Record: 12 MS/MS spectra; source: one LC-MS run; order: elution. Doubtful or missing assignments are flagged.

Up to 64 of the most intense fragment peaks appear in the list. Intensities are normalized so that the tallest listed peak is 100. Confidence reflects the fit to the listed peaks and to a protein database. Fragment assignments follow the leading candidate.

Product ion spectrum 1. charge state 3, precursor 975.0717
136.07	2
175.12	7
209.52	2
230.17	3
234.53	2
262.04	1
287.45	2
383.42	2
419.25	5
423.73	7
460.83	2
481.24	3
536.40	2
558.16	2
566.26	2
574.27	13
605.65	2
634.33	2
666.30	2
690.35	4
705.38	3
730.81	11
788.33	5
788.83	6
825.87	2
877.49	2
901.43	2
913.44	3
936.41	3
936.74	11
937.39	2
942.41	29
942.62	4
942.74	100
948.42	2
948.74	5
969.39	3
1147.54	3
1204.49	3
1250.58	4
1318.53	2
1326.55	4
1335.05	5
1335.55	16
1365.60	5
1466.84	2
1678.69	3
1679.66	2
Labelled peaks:
y1 +R 175.12
y8 690.35
y9^2 +R 423.73
y10^2 +D 481.24
y12 +GE 1147.54
y12^2 574.27
b1 +(tmtpro)-N 419.25
b3 +NT 634.33
b4 +A 705.38
b9 1250.58
b10 +D 1365.60
y14-H3PO4^2 666.30
y15-H3PO4^2 730.81
y16-H3PO4^2 788.33
b13-H3PO4 1678.69
b21-H3PO4^2 1204.49
precursor-H3PO4^3 942.41
precursor-NH3^3 969.39
y16-H3PO4^2+i 788.83
Ranking:
1. (tmtpro)-NNTAAETEDDES(ph)DGEDRGGGTSGVR (prob. 90%)
PTMs: a TMTpro tag on the N-terminus and phosphorylation on S12 | Explained intensity: 38% | Source protein: Isoform 2 of Nipped-B-like protein (NIPBL, Q6KC79-2) | Position in protein: 2661-2685 | Protein's organism: Homo sapiens

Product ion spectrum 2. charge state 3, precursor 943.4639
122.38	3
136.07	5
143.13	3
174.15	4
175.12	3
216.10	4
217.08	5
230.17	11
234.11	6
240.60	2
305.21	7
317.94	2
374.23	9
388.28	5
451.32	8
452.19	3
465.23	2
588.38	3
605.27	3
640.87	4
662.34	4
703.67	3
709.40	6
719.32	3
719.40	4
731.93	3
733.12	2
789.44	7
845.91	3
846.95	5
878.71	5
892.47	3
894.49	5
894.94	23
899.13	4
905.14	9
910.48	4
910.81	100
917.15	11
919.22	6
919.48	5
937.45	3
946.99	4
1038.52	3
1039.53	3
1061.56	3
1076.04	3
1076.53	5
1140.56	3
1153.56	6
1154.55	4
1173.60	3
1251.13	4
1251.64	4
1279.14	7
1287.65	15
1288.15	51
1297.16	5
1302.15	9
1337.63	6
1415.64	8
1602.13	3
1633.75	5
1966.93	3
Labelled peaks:
y1 +K(tmtpro) 451.32
y3 +EE 709.40
y6 +EAE 1038.52
y7 +D 1153.56
b3 +(tmtpro)-ERE 719.40
b5^2 +K(tmtpro)E 640.87
b7-H3PO4^2 731.93
b8-H3PO4^2 789.44
b9-H3PO4^2 846.95
b11-H3PO4^2 946.99
b13-H3PO4^2 1076.04
b14-H3PO4^2 1140.56
precursor-H3PO4^3 910.81
precursor-H2O^3 937.45
cleaved tag 305.21
y6+i 1039.53
Ranking:
1. (tmtpro)-EREK(tmtpro)EIS(ph)DDEAEEEK(tmtpro) (prob. 99%)
PTMs: a TMTpro tag on the N-terminus, a TMTpro tag on K4, phosphorylation on S7 and a TMTpro tag on K15 | Explained intensity: 37%

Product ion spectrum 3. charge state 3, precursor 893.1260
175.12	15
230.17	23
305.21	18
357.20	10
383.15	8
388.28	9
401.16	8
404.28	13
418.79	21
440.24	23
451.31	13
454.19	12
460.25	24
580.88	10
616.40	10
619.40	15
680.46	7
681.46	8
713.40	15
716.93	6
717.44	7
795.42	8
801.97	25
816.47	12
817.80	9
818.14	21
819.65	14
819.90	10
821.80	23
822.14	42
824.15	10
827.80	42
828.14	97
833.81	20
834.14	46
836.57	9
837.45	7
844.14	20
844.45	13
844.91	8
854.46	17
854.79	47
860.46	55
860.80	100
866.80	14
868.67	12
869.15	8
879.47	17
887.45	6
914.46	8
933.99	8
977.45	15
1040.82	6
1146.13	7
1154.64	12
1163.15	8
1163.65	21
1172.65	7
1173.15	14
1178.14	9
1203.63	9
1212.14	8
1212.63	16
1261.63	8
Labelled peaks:
y1 +R 175.12
y4 +PST 460.25
y6 +PR 713.40
y6^2 357.20
y8 +PS(ph) 977.45
b1 +(tmtpro)-V 404.28
b2 +K(tmtpro) 836.57
b2^2 418.79
b6^2 580.88
b7^2 +A 616.40
b10^2 +GGS 716.93
y8-H3PO4 879.47
y8-H3PO4^2 440.24
b12-H3PO4^2 801.97
b14-H3PO4^2 933.99
precursor-H3PO4^3 860.46
precursor-NH3^3 887.45
cleaved tag 305.21
b10^2+i 717.44
precursor-H3PO4^3+i 860.80
Ranking:
1. (tmtpro)-VK(tmtpro)PVGAAGGSST(ph)PS(ph)PRPSTR (prob. 80%)
2. (tmtpro)-VK(tmtpro)PVGAAGGSS(ph)TPS(ph)PRPSTR (prob. 5%)
The site of the modification is ambiguous.
Source protein: Killer cell lectin-like receptor subfamily G member 2 (KLRG2, A4D1S0) | Position in protein: 130-149 | Protein's organism: Homo sapiens

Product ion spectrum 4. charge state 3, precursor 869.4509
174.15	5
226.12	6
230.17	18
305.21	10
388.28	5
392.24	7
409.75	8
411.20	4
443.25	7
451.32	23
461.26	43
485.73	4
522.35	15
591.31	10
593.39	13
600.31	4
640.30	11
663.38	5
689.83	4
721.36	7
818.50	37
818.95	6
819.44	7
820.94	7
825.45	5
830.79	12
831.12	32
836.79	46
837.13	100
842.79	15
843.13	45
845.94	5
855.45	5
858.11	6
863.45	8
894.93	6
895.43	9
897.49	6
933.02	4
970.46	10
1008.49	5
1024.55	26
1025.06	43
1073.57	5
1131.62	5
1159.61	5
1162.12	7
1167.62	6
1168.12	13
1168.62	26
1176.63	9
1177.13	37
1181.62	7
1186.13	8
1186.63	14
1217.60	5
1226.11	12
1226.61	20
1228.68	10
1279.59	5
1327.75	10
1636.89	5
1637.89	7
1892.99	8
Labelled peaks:
y1 +K(tmtpro) 451.32
y2 +A 522.35
y3 +A 593.39
y5 +PQ 818.50
y5^2 409.75
y9 1228.68
y10 +V 1327.75
y13 +PPD 1636.89
y13^2 818.95
y17^2 1024.55
b1 +(tmtpro)-S 392.24
b6 970.46
b6^2 485.73
b9 +PPD 1279.59
b9^2 640.30
b10^2 +V 689.83
b14^2 894.93
b2-H3PO4 461.26
b9-H3PO4 1181.62
b9-H3PO4^2 591.31
b14-H3PO4^2 845.94
precursor-H3PO4^3 836.79
precursor-H2O^3 863.45
int(PGQQ) 411.20
cleaved tag 305.21
precursor-H3PO4^3+i 837.13
b14^2+i 895.43
y17^2+i 1025.06
y13+i 1637.89
Ranking:
1. (tmtpro)-SS(ph)PSARPPDVPGQQPQAAK(tmtpro) (prob. 98%)
PTMs: a TMTpro tag on the N-terminus, phosphorylation on S2 and a TMTpro tag on K19 | Explained intensity: 56% | Source protein: E3 ubiquitin-protein ligase ZFP91 (ZFP91, Q96JP5) | Position in protein: 82-100 | Protein's organism: Homo sapiens

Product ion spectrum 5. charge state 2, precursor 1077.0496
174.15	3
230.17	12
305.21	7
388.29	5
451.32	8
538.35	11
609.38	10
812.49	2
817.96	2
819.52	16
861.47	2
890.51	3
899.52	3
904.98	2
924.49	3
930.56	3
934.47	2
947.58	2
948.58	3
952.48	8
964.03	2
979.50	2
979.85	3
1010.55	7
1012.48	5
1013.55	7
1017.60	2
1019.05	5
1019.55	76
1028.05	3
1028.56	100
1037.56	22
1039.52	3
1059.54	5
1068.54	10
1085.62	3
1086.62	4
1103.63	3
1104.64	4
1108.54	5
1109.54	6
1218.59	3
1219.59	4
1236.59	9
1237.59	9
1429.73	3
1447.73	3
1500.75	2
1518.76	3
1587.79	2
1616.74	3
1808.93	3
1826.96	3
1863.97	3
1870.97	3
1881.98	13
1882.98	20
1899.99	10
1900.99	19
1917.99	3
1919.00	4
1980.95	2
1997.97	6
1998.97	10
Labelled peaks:
y1 +K(tmtpro) 451.32
y2 +S 538.35
y3 +A 609.38
y5 +PL 819.52
y6 +Q 947.58
b6 952.48
b7 +S 1039.52
y8-H3PO4 1103.63
b6-H2O 934.47
b8-H3PO4 1108.54
b9-H3PO4 1236.59
a6 924.49
precursor-H3PO4^2 1028.05
precursor-NH3^2 1068.54
cleaved tag 305.21
y8-H3PO4+i 1104.64
b8-H3PO4+i 1109.54
b9-H3PO4+i 1237.59
Ranking:
1. (ac)-SESSSK(tmtpro)SS(ph)QPLASK(tmtpro) (prob. 98%)
PTMs: acetylation on the N-terminus, a TMTpro tag on K6, phosphorylation on S8 and a TMTpro tag on K14 | Explained intensity: 23%

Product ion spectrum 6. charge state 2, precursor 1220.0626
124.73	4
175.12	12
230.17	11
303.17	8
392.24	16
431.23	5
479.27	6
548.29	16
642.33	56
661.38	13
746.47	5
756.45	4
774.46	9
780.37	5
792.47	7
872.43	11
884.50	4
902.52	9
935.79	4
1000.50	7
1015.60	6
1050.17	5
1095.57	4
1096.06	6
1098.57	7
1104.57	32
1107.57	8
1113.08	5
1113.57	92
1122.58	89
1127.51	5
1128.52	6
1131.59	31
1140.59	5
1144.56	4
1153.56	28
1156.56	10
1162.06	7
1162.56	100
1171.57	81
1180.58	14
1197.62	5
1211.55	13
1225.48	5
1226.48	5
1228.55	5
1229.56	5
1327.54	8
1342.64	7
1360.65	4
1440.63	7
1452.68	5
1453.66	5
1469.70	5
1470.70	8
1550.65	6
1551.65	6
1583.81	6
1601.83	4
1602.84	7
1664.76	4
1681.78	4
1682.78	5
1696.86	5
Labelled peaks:
y1 +R 175.12
y2 +Q 303.17
y3 +Q 431.23
y5 +PN 642.33
y10 1225.48
b1 +(tmtpro)-S 392.24
b2 +S 479.27
b5 +S(ph)LI 872.43
b6 +Q 1000.50
b7 +L 1113.57
y10-H3PO4 1127.51
y11-H3PO4 1228.55
y13-H3PO4 1469.70
y13-NH3 1550.65
b3-H3PO4 548.29
b4-H3PO4 661.38
b5-H3PO4 774.46
b6-H3PO4 902.52
b7-H3PO4 1015.60
b7-H2O 1095.57
precursor-NH3^2 1211.55
y10-H3PO4+i 1128.52
y10+i 1226.48
y11-H3PO4+i 1229.56
y13-H3PO4+i 1470.70
y13-NH3+i 1551.65
Ranking:
1. (tmtpro)-SSS(ph)LIQLTSQNSS(ph)PNQQR (prob. 80%)
2. (tmtpro)-SSS(ph)LIQLTS(ph)QNSSPNQQR (prob. 10%)
3. (tmtpro)-SSS(ph)LIQLTSQNS(ph)SPNQQR (prob. 5%)
The site of the modification is ambiguous.

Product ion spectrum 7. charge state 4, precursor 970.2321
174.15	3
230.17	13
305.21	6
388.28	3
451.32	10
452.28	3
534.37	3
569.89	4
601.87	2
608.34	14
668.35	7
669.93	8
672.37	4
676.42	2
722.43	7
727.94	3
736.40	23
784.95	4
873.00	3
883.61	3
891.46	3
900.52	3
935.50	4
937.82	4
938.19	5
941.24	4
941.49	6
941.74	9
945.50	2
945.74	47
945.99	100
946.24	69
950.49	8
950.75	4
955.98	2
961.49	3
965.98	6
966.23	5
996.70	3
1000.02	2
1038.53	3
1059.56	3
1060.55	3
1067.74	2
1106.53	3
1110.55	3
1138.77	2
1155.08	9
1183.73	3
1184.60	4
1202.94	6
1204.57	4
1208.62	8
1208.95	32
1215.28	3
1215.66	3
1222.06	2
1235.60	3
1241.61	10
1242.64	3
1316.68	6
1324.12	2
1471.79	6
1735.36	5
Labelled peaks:
y1 +K(tmtpro) 451.32
y2 +K(tmtpro) 883.61
y3 +L 996.70
y4 +A 1067.74
y4^2 534.37
y5 +A 1138.77
y5^2 569.89
y7^2 +AE 669.93
y9^2 +DD 784.95
y12^2 +GED 935.50
y13^2 +E 1000.02
b1 +(tmtpro)-F 452.28
b3 +TD 668.35
b5^2 +K(tmtpro)D 608.34
b6^2 +Q 672.37
b7 +Q 1471.79
b7^2 736.40
y17-H3PO4^2 1155.08
b11-H3PO4^2 891.46
b12-H3PO4^2 955.98
b15-H3PO4^2 1106.53
precursor-H3PO4^4 945.74
precursor-NH3^4 965.98
cleaved tag 305.21
precursor-H3PO4^4+i 945.99
precursor-H3PO4^4+2i 946.24
precursor-NH3^4+i 966.23
Ranking:
1. (tmtpro)-FTDK(tmtpro)DQQPSGS(ph)EGEDDDAEAALK(tmtpro)K(tmtpro) (prob. 50%)
2. (tmtpro)-FTDK(tmtpro)DQQPS(ph)GSEGEDDDAEAALK(tmtpro)K(tmtpro) (prob. 50%)
The site of the modification is ambiguous.
Source protein: THUMP domain-containing protein 1 (THUMPD1, Q9NXG2) | Position in protein: 78-101 | Protein's organism: Homo sapiens

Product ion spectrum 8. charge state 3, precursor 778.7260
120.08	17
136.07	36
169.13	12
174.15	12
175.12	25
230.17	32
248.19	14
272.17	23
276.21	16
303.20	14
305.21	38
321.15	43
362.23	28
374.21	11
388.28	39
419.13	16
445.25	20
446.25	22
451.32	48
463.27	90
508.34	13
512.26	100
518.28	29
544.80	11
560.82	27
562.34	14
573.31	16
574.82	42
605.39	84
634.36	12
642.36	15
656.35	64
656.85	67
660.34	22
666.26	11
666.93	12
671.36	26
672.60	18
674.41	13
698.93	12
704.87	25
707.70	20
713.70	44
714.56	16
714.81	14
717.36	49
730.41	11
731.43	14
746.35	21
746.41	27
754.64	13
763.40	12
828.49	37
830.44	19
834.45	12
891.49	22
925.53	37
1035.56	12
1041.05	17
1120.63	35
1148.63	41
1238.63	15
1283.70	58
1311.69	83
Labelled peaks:
y1 +K(tmtpro) 451.32
y2 +G 508.34
y3 +P 605.39
y3^2 303.20
y7^2 512.26
b5 891.49
b5^2 446.25
b7 +SG 1035.56
b7^2 518.28
b8 +I 1148.63
b8^2 574.82
b9 +Y 1311.69
b9^2 656.35
b10^2 +P 704.87
y4-H3PO4 674.41
y5-H3PO4 731.43
y6-H3PO4 828.49
y7-H3PO4 925.53
y7-H3PO4^2 463.27
y8-H3PO4^2 544.80
a8 1120.63
a9 1283.70
int(PPGS(ph)) 419.13
immonium Y 136.07
cleaved tag 305.21
b9^2+i 656.85
Ranking:
1. (tmtpro)-RAMLDSGIYPPGS(ph)PGK(tmtpro) (prob. 90%)
PTMs: a TMTpro tag on the N-terminus, phosphorylation on S13 and a TMTpro tag on K16 | Explained intensity: 58% | Source protein: SNARE-associated protein Snapin (SNAPIN, O95295) | Position in protein: 121-136 | Protein's organism: Homo sapiens

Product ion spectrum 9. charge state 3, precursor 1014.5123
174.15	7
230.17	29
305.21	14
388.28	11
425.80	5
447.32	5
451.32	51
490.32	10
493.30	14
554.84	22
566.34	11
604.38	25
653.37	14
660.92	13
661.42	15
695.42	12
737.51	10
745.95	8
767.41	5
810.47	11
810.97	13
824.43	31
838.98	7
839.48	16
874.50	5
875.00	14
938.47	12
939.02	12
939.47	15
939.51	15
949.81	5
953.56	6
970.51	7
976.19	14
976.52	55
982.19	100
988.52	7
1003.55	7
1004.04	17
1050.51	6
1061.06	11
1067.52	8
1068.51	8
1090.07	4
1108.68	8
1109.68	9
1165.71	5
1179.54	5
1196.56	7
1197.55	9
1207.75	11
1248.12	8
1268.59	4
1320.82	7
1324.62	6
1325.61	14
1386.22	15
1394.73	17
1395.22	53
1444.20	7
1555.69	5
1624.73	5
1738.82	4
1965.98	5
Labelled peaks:
y1 +K(tmtpro) 451.32
y2 +D 566.34
y3 +S 653.37
y4 +N 767.41
y5 +G 824.43
y6 +N 938.47
y7 +E 1067.52
y8 +E 1196.56
y10 +GA 1324.62
b1 +(tmtpro)-K(tmtpro) 737.51
b2^2 +L 425.80
b3^2 +E 490.32
b4 +E 1108.68
b4^2 554.84
b5 +V 1207.75
b5^2 604.38
b6 +L 1320.82
b6^2 660.92
y8-NH3 1179.54
b7-H3PO4^2 695.42
b8-H3PO4^2 745.95
b9-H3PO4^2 810.47
b10-H3PO4^2 838.98
b11-H3PO4^2 874.50
b12-H3PO4^2 939.02
b13-H3PO4^2 1003.55
cleaved tag 305.21
b6^2+i 661.42
b9-H3PO4^2+i 810.97
y7+i 1068.51
b4+i 1109.68
y8+i 1197.55
Ranking:
1. (tmtpro)-K(tmtpro)LEEVLS(ph)TEGAEENGNSDK(tmtpro) (prob. 90%)
2. (tmtpro)-K(tmtpro)LEEVLST(ph)EGAEENGNSDK(tmtpro) (prob. 5%)
The site of the modification is ambiguous.
PTMs: a TMTpro tag on the N-terminus, a TMTpro tag on K1, phosphorylation on S7 and a TMTpro tag on K19 | Explained intensity: 44%

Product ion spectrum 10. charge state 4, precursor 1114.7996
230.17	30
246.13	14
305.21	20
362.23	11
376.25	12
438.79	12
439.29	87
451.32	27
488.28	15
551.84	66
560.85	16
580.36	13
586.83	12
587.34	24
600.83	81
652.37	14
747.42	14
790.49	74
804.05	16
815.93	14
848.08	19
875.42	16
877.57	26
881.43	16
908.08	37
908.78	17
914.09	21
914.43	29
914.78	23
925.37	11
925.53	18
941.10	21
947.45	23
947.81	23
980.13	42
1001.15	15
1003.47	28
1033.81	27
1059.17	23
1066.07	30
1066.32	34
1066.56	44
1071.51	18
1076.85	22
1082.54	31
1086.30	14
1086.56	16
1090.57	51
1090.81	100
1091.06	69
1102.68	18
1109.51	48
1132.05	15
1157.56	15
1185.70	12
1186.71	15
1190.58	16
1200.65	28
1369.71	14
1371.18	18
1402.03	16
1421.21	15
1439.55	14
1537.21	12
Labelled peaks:
y1 +K(tmtpro) 451.32
y2 +E 580.36
y4 +PL 790.49
y8 1185.70
b1 +(tmtpro)-G 362.23
b4 +PGA 587.34
b8 925.53
b11^2 +HLQ 652.37
cleaved tag 305.21
y8+i 1186.71
Ranking:
1. (tmtpro)-GPGAPGLAHLQES(ph)QAGS(ph)DTDVEEGK(tmtpro)APQAVPLEK(tmtpro) (prob. 35%)
2. (tmtpro)-GPGAPGLAHLQES(ph)QAGSDT(ph)DVEEGK(tmtpro)APQAVPLEK(tmtpro) (prob. 15%)
3. (tmtpro)-GPGAPGLAHLQESQAGS(ph)DT(ph)DVEEGK(tmtpro)APQAVPLEK(tmtpro) (prob. 10%)
The site of the modification is ambiguous.

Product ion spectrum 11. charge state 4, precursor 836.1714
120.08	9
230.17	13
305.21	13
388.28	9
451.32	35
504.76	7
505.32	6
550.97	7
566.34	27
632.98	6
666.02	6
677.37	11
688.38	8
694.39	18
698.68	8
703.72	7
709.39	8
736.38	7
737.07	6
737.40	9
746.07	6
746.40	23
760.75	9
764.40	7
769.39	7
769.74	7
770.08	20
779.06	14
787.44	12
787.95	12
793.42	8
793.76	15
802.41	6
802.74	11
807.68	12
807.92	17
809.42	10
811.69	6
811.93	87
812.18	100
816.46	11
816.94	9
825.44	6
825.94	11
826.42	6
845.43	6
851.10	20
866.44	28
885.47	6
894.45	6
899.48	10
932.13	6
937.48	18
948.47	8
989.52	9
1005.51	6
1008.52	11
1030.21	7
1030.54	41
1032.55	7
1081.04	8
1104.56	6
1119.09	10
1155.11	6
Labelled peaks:
y1 +K(tmtpro) 451.32
y2 +D 566.34
y3 +Q 694.39
y4 +D 809.42
y5 +G 866.44
y6 +A 937.48
y7 +A 1008.52
y7^2 504.76
b18^3 802.41
y3-NH3 677.37
b10-H2O^2 736.38
b12-H3PO4^2 825.44
immonium F 120.08
cleaved tag 305.21
b18^3+i 802.74
b12-H3PO4^2+i 825.94
Ranking:
1. (tmtpro)-AS(ph)SLLSRFSREEFPTLQAAGDQDK(tmtpro) (prob. 45%)
2. (tmtpro)-ASS(ph)LLSRFSREEFPTLQAAGDQDK(tmtpro) (prob. 35%)
3. (tmtpro)-ASSLLS(ph)RFSREEFPTLQAAGDQDK(tmtpro) (prob. 5%)
The site of the modification is ambiguous.

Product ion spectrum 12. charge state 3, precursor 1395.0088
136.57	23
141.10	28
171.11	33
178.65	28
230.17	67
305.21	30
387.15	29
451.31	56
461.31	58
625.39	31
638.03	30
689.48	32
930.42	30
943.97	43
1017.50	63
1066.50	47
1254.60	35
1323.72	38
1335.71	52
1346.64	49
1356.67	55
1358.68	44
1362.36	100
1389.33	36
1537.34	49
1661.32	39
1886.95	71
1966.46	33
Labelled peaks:
y1 +K(tmtpro) 451.31
y3 +SS 625.39
y10 1358.68
y16 1886.95
y16^2 943.97
y17^2 +F 1017.50
b1 +(tmtpro)-R 461.31
b17-H2O^2 1066.50
precursor-H3PO4^3 1362.36
precursor-NH3^3 1389.33
cleaved tag 305.21
Ranking:
1. (tmtpro)-RPSQSSQVSEGSLS(ph)SFTFPLSGSSTSESLESSSK(tmtpro) (prob. 10%)
2. (tmtpro)-RPSQSS(ph)QVSEGSLSSFTFPLSGSSTSESLESSSK(tmtpro) (prob. 10%)
3. (tmtpro)-RPSQSSQVSEGSLSS(ph)FTFPLSGSSTSESLESSSK(tmtpro) (prob. 10%)
4. (tmtpro)-RPSQS(ph)SQVSEGSLSSFTFPLSGSSTSESLESSSK(tmtpro) (prob. 5%)
The site of the modification is ambiguous.

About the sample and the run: Organisms in this study: Homo sapiens and Bos taurus. The protein sample was treated with trypsin for digestion. Instrument: Orbitrap Ascend (fragmentation by HCD).